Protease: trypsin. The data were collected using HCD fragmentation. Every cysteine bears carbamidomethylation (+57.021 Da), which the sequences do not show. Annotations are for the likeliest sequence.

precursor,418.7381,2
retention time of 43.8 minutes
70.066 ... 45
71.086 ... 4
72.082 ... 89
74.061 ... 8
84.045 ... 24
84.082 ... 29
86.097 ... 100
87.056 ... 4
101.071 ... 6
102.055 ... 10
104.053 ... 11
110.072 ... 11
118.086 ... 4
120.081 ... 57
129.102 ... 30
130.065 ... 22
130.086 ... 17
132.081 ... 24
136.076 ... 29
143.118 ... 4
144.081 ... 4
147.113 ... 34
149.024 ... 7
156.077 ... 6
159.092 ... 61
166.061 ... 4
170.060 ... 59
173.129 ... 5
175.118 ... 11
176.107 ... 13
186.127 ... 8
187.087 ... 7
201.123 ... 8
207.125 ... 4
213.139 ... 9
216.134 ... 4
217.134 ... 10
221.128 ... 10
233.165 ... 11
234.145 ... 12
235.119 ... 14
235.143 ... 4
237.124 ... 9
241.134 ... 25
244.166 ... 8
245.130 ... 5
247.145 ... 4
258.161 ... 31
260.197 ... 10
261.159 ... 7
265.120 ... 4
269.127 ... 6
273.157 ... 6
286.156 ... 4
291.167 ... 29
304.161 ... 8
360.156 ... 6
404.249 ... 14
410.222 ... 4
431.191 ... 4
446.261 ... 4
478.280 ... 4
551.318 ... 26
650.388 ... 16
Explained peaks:
| m/z | ion |
|---|---|
| 147.113 | y1 +K |
| 234.145 | y2 +S |
| 291.167 | y3 +G |
| 404.249 | y4 +I |
| 551.318 | y5 +F |
| 650.388 | y6 +V |
| 286.156 | b2 +WV |
| 129.102 | y1-H2O |
| 130.086 | y1-NH3 |
| 216.134 | y2-H2O |
| 273.157 | y3-H2O |
| 258.161 | a2 |
| 410.222 | parent-NH3(2+) |
| 233.165 | internal FI-CO |
| 247.145 | internal VF |
| 261.159 | internal FI |
| 72.082 | Imm-V |
| 84.082 | Imm-K-NH3 |
| 86.097 | Imm-L/I |
| 120.081 | Imm-F |
| 159.092 | Imm-W |
Hits:
* WVFIGSK, probability 99%
Modifications: none
Elemental formula: C42H61N9O9
Explained intensity: 55%
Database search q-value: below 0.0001
Measured neutral mass: 835.462 Da
Residues the ladder does not order: none